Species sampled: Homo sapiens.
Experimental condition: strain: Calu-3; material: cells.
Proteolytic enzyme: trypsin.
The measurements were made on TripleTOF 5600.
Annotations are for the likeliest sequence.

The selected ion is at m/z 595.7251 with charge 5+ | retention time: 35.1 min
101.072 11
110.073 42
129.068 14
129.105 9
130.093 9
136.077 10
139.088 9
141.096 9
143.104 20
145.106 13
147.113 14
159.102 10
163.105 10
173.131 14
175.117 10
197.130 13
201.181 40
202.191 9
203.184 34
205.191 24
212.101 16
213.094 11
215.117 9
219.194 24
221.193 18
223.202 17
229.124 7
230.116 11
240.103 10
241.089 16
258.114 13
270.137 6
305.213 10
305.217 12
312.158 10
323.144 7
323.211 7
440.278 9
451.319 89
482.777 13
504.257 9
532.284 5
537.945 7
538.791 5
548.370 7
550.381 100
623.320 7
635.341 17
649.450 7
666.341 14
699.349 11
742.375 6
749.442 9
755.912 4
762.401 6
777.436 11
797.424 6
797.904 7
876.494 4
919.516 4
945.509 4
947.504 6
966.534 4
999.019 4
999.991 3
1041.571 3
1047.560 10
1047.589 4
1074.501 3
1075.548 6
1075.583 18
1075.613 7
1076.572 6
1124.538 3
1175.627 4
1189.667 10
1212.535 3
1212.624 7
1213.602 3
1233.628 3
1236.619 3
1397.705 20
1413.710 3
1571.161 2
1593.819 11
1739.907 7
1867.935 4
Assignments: y(1) 451.319 | y(2) 550.381 | y(3) 649.450 | b(7) 947.504 | b(8) 1075.548 | b(9) 1212.624 | b(11) 1397.705 | b(11)++ 699.349 | b(12)+++ 504.257 | b(13)+++ 537.945 | b(14) 1739.907 | b(15) 1867.935 | b(15)+++ 623.320 | b(16)++ 999.019 | b(16)+++ 666.341 | b(18)+++ 742.375 | b(13)-H2O 1593.819 | b(13)-H2O++ 797.424 | b(13)-NH3++ 797.904 | a(8) 1047.560 | int(GQH) 323.144 | Q immonium 101.072 | H immonium 110.073 | tag ion 305.213
Sequence: (+304.21)-RGAGM(+15.99)PGQHGQITQQELDTVVK(+304.21)
Certainty: 85%
Alternatives: (+304.21)-RGAGMP(+15.99)GQHGQITQQELDTVVK(+304.21) - 15%
The fragments leave the site open.
Calculated mass: 2973.5916 Da | Bond coverage: 13 of 21 | From protein: Protein ERGIC-53 (LMAN1, P49257) | Location: 373-394 | Precursor neutral mass: 2973.589 Da